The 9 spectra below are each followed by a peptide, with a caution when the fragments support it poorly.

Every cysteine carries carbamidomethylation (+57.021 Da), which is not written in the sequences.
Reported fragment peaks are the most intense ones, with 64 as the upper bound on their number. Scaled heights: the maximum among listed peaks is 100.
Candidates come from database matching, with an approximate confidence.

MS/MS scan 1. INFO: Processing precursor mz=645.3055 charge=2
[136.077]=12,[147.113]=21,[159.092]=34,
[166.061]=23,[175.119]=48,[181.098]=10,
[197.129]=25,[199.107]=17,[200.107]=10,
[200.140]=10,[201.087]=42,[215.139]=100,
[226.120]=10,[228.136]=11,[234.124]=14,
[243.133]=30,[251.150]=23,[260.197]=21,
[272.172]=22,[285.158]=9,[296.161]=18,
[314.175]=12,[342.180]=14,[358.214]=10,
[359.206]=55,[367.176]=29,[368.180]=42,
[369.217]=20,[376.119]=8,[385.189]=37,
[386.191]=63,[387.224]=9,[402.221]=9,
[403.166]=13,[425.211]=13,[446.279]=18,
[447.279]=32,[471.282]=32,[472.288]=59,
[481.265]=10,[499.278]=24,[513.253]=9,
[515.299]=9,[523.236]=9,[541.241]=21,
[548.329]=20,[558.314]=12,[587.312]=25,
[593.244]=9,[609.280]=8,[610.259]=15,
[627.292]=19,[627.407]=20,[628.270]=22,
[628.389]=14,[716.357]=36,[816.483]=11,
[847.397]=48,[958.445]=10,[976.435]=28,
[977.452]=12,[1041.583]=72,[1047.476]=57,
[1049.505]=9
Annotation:
175.12 → y1
359.21 → y3
472.29 → y4
587.31 → y5
716.36 → y6
847.40 → y7
976.44 → y8
1047.48 → y9
243.13 → b2
342.18 → y3-NH3
285.16 → y5-H2O++
296.16 → b3-H2O
215.14 → a2
376.12 → internal-MED
Interpretation: EIAEMEDIPSR 0.99
Formula: C53H88N14O21S; Calculated monoisotopic mass: 1288.5969 Da; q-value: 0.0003; Species: Homo sapiens

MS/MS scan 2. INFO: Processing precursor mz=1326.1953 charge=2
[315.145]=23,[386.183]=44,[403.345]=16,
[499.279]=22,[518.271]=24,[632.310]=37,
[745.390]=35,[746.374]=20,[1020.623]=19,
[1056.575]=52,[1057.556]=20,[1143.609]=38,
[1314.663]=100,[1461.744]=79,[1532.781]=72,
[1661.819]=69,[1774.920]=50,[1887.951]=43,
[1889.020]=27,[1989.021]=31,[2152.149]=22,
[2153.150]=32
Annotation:
518.27 → y5
632.31 → y6
745.39 → y7
1056.58 → y10
1143.61 → y11
1314.66 → y13
1461.74 → y14
1532.78 → y15
1661.82 → y16
1774.92 → y17
1989.02 → y19
315.15 → b2
386.18 → b3
1887.95 → b17-H2O
Interpretation: WQALYTLLEAFGNSPTIINGNATR isolated at M+1 0.99
Formula: C120H184N32O36; Calculated monoisotopic mass: 2649.3551 Da; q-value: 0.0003; Species: Homo sapiens

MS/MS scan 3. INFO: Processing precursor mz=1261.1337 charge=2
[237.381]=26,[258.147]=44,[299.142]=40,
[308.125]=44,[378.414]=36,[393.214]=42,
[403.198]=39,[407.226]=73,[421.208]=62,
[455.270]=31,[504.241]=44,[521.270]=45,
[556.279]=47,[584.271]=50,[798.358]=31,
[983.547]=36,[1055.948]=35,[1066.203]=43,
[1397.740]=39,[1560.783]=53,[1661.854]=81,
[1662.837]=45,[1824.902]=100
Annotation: nothing assigned
Interpretation: unassigned

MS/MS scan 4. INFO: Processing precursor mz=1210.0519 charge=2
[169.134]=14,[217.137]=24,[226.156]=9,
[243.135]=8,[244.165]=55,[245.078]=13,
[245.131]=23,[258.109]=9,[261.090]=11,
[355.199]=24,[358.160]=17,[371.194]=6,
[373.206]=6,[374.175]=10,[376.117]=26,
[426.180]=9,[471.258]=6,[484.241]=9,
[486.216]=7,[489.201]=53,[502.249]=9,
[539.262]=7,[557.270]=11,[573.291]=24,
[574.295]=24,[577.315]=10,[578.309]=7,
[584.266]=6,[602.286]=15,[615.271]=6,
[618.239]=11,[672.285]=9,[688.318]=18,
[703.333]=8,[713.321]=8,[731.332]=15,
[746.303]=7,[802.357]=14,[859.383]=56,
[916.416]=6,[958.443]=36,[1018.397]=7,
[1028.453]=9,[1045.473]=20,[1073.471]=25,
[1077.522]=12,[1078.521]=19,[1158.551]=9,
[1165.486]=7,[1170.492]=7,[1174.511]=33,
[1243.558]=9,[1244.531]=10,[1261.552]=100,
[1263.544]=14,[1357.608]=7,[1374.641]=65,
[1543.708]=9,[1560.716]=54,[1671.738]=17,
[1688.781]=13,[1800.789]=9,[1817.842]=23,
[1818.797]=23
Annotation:
244.17 → y2
373.21 → y3
502.25 → y4
573.29 → y5
688.32 → y6
802.36 → y7
958.44 → y9
1073.47 → y10
1174.51 → y11
1261.55 → y12
1374.64 → y13
1688.78 → y15
1817.84 → y16
245.13 → b2
374.18 → b3
489.20 → b4
602.29 → b5
731.33 → b6
859.38 → b7
1045.47 → b8
1158.55 → b9
1560.72 → b13
226.16 → y2-H2O
355.20 → y3-H2O
484.24 → y4-H2O
1243.56 → y12-H2O
1244.53 → y12-NH3
1357.61 → y13-NH3
1671.74 → y15-NH3
1800.79 → y16-NH3
584.27 → b5-H2O
713.32 → b6-H2O
1028.45 → b8-NH3
1543.71 → b13-NH3
217.14 → a2
703.33 → a6
243.14 → internal-IE
245.08 → internal-ED
258.11 → internal-EQ
261.09 → internal-ME
358.16 → internal-EDI
371.19 → internal-IEQ
376.12 → internal-MED
486.22 → internal-DIEQ
557.27 → internal-IEQW
Interpretation: LMEDIEQWLSTDVGNDAEEPK 0.99
Formula: C103H159N25O40S; Calculated monoisotopic mass: 2418.0897 Da; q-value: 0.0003; Species: Homo sapiens

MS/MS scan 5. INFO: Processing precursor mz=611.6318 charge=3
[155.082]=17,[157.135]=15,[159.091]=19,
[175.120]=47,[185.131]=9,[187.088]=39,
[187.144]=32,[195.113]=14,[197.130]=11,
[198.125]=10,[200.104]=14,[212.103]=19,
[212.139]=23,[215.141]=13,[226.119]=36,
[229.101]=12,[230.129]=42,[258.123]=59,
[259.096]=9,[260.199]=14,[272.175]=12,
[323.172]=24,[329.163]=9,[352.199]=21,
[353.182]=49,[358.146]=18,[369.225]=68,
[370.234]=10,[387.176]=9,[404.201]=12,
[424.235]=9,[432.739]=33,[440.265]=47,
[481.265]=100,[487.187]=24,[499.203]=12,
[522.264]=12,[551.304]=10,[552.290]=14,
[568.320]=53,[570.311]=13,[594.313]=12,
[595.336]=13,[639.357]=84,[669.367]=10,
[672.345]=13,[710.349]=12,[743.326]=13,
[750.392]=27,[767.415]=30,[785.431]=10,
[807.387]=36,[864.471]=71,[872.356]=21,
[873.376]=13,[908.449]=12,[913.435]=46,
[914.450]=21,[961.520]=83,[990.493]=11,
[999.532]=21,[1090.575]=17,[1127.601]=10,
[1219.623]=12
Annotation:
175.12 → y1
272.18 → y2
369.23 → y3
440.27 → y4
568.32 → y5
639.36 → y6
767.42 → y7
864.47 → y8
432.74 → y8++
961.52 → y9
481.27 → y9++
1090.58 → y10
1219.62 → y11
258.12 → b2
329.16 → b3
743.33 → b7
872.36 → b8
352.20 → y3-NH3
551.30 → y5-NH3
750.39 → y7-NH3
230.13 → a2
155.08 → internal-GP
195.11 → internal-PP
198.13 → internal-PQ-CO
200.10 → internal-QA
226.12 → internal-PQ
229.10 → internal-PM
323.17 → internal-PPQ
358.15 → internal-PME
487.19 → internal-PMEE
159.09 → immonium W
Interpretation: AWAGPMEEPPQAQAPPR 0.99
Formula: C81H121N23O24S; Calculated monoisotopic mass: 1831.8676 Da; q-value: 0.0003; Species: Homo sapiens

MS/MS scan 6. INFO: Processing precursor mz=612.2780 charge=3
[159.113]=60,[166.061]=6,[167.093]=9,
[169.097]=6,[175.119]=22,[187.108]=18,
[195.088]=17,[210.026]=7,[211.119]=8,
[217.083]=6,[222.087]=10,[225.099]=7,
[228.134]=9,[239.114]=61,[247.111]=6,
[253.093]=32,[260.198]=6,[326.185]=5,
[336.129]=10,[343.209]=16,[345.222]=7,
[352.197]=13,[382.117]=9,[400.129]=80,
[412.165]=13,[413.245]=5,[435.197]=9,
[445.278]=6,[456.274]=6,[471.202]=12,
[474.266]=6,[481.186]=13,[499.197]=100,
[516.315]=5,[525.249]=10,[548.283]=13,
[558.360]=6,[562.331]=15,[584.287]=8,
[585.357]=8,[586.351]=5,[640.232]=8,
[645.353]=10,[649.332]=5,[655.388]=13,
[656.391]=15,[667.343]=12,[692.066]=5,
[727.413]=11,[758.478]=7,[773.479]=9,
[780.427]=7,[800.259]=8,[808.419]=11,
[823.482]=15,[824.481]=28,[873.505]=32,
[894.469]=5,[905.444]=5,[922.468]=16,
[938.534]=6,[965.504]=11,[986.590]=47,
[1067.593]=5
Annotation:
175.12 → y1
516.32 → y4
645.35 → y5
808.42 → y6
922.47 → y7
640.23 → b6
800.26 → b7
905.44 → y7-NH3
239.11 → a2
Interpretation: HEDSNGCINYEELVR 0.85 / anything else 0.15
Formula: C75H115N23O29S; Calculated monoisotopic mass: 1833.7952 Da; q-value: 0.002; Species: Homo sapiens

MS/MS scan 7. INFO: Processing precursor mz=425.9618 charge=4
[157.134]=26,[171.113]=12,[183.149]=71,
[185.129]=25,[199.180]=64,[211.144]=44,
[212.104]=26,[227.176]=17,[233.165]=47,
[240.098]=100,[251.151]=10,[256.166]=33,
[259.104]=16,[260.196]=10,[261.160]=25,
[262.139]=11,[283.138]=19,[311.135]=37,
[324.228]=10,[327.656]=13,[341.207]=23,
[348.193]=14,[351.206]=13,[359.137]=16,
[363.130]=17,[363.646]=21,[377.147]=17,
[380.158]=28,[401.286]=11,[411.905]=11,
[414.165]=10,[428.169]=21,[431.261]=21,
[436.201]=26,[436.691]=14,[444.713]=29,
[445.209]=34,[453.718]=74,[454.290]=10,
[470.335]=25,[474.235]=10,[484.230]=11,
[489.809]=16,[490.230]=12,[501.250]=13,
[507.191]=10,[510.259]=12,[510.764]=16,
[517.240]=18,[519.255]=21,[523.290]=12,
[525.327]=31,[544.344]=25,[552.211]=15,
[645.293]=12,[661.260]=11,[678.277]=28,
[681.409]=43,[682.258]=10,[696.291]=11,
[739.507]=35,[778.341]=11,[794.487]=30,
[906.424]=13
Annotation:
696.29 → y6
906.42 → y8
453.72 → y8++
510.26 → y9++
261.16 → b2
348.19 → b3
519.26 → b5
678.28 → y6-H2O
444.71 → y8-H2O++
445.21 → b4-NH3
501.25 → b5-H2O
233.17 → a2
259.10 → internal-SNG
283.14 → internal-PGQ
324.23 → internal-IPI
Interpretation: FLSNGYIPIPGQQDK, carrying an aluminium ion in place of three protons (+23.958 Da) at an undetermined site 0.40 / anything else 0.60

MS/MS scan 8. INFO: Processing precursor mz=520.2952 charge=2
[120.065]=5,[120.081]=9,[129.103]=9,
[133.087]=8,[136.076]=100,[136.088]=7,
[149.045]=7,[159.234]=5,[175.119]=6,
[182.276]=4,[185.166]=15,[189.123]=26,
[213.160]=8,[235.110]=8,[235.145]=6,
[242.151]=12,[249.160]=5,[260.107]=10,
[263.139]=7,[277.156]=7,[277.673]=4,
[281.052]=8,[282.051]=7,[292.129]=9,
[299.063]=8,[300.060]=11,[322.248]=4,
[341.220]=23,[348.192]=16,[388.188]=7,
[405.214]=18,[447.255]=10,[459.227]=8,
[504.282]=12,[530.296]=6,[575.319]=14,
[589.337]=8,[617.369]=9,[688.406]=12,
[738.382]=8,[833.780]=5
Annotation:
189.12 → y2
213.16 → b2
341.22 → b3
504.28 → b4
617.37 → b5
688.41 → b6
405.21 → y4-H2O
185.17 → a2
235.11 → internal-AY
235.15 → internal-YV-CO
242.15 → internal-IQ
249.16 → internal-YL-CO
263.14 → internal-YV
277.16 → internal-YL
292.13 → internal-QY
348.19 → internal-YLA
136.08 → immonium Y
Interpretation: VIQYLAYVA 0.99
Formula: C51H78N10O13; Calculated monoisotopic mass: 1038.5750 Da; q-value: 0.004; Species: Homo sapiens

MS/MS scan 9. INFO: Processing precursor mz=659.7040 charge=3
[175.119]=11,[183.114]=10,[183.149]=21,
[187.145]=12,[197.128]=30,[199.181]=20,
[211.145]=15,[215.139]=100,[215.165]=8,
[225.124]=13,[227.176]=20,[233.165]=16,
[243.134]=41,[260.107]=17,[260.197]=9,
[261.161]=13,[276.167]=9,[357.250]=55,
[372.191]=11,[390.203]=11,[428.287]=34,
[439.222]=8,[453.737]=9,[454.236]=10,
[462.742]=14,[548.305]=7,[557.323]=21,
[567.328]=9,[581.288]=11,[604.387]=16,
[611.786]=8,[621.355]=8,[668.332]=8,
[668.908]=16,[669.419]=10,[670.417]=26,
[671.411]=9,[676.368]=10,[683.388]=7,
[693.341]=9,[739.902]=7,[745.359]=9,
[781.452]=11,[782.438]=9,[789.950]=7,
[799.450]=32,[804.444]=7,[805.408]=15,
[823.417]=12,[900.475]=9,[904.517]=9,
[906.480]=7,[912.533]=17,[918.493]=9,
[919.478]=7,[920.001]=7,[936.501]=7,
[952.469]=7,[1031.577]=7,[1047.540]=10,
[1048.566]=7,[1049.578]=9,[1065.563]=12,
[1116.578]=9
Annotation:
260.20 → y2
357.25 → y3
428.29 → y4
557.32 → y5
670.42 → y6
823.42 → y7
936.50 → y8
1049.58 → y9
243.13 → b2
390.20 → b3
805.41 → y7-H2O
918.49 → y8-H2O
919.48 → y8-NH3
1031.58 → y9-H2O
621.36 → y11-H2O++
225.12 → b2-H2O
372.19 → b3-H2O
215.14 → a2
183.15 → internal-PI-CO
199.18 → internal-IL-CO
211.15 → internal-PI
227.18 → internal-IL
233.17 → internal-IF-CO
261.16 → internal-IF
Interpretation: EIFLSQPILLELEAPLK plus an aluminium ion in place of three protons (+23.958 Da), site not determined 0.90

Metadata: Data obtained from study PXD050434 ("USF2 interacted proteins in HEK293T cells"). Sample from Homo sapiens. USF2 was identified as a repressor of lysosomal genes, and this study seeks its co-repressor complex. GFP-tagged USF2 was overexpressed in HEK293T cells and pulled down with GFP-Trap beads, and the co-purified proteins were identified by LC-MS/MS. Experimental condition: strain: HEK293T; material: cells; genotype: overexpression of GFP-USF2; treatment: GFP-Trap pull-down (bait GFP-USF2); extract: GFP-Trap eluate. Proteolytic enzyme: trypsin. Fragment spectra were generated by HCD and measured on Orbitrap Exploris 240.